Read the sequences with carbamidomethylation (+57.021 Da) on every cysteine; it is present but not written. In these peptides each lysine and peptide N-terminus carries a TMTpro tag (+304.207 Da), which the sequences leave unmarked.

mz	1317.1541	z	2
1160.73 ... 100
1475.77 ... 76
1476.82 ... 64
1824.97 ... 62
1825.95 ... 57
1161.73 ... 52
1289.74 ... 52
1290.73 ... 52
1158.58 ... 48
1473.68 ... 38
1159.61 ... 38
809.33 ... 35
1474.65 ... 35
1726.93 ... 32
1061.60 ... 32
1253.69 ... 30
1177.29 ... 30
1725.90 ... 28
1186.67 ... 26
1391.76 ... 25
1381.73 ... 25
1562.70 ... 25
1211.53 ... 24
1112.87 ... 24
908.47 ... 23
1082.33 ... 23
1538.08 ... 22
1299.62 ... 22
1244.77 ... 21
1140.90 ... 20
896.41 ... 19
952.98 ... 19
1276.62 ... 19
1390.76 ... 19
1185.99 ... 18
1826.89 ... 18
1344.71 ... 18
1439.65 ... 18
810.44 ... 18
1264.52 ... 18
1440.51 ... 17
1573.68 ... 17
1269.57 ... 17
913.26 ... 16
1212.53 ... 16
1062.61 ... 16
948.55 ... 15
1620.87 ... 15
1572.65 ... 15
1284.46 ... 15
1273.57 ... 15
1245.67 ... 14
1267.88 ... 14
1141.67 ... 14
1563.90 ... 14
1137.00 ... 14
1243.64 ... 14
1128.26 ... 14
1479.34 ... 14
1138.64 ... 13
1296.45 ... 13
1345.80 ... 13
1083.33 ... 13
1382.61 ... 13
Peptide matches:
#1 ISSLDQLVEGESYVCGSIEPF (probable, 90%)
Molecular formula: C110[13C]7H182N24[15N]2O40S
Calculated mass: 2632.2903 Da
Mass error: +1.3 ppm
Matched intensity: 59%
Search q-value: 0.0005
Protein match: Serine/threonine-protein kinase DCLK1 (DCLK1, O15075)
Protein's organism: Homo sapiens
Precursor neutral mass: 2632.294 Da
Residues whose order the peaks leave open: I1-Q6, G10-E11, C15-F21
Marked peaks:
1160.73 ... 100 "b8+"
1475.77 ... 76 "b11+"
1476.82 ... 64 "b11+ iso1"
1824.97 ... 62 "b14+"
1825.95 ... 57 "b14+ iso1"
1161.73 ... 52 "b8+ iso1"
1289.74 ... 52 "b9+"
1290.73 ... 52 "b9+ iso1"
1158.58 ... 48 "y10+"
1473.68 ... 38 "y13+"
1159.61 ... 38 "y10+ iso1"
809.33 ... 35 "y7+"
1474.65 ... 35 "y13+ iso1"
1726.93 ... 32 "b13+ iso1"
1061.60 ... 32 "b7+"
1253.69 ... 30 "none"
1177.29 ... 30 "none"
1725.90 ... 28 "b13+"
1186.67 ... 26 "none"
1391.76 ... 25 "none"
1381.73 ... 25 "none"
1562.70 ... 25 "b12+"
1211.53 ... 24 "none"
1112.87 ... 24 "none"
908.47 ... 23 "y8+"
1082.33 ... 23 "none"
1538.08 ... 22 "none"
1299.62 ... 22 "none"
1244.77 ... 21 "none"
1140.90 ... 20 "none"
896.41 ... 19 "none"
952.98 ... 19 "none"
1276.62 ... 19 "none"
1390.76 ... 19 "none"
1185.99 ... 18 "none"
1826.89 ... 18 "none"
1344.71 ... 18 "y12+"
1439.65 ... 18 "none"
810.44 ... 18 "y7+ iso1"
1264.52 ... 18 "none"
1440.51 ... 17 "none"
1573.68 ... 17 "y14+ iso1"
1269.57 ... 17 "y11-H2O+"
913.26 ... 16 "none"
1212.53 ... 16 "none"
1062.61 ... 16 "b7+ iso1"
948.55 ... 15 "b6+"
1620.87 ... 15 "none"
1572.65 ... 15 "y14+"
1284.46 ... 15 "none"
1273.57 ... 15 "none"
1245.67 ... 14 "none"
1267.88 ... 14 "none"
1141.67 ... 14 "none"
1563.90 ... 14 "b12+ iso1"
1137.00 ... 14 "none"
1243.64 ... 14 "none"
1128.26 ... 14 "none"
1479.34 ... 14 "none"
1138.64 ... 13 "none"
1296.45 ... 13 "none"
1345.80 ... 13 "y12+ iso1"
1083.33 ... 13 "none"
1382.61 ... 13 "none"

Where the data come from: organism=Homo sapiens. Conditions of this sample: material: retina (macular punch inferior to fovea); mixed in multiplex: post-mortem interval 12 h and 18 h, 7 donors; fraction: high pH fraction 22% acetonitrile. Protease used: trypsin. Acquisition details: instrument Orbitrap Eclipse, fragmentation CID. MS2 resolution: low (0.5 m/z tolerance).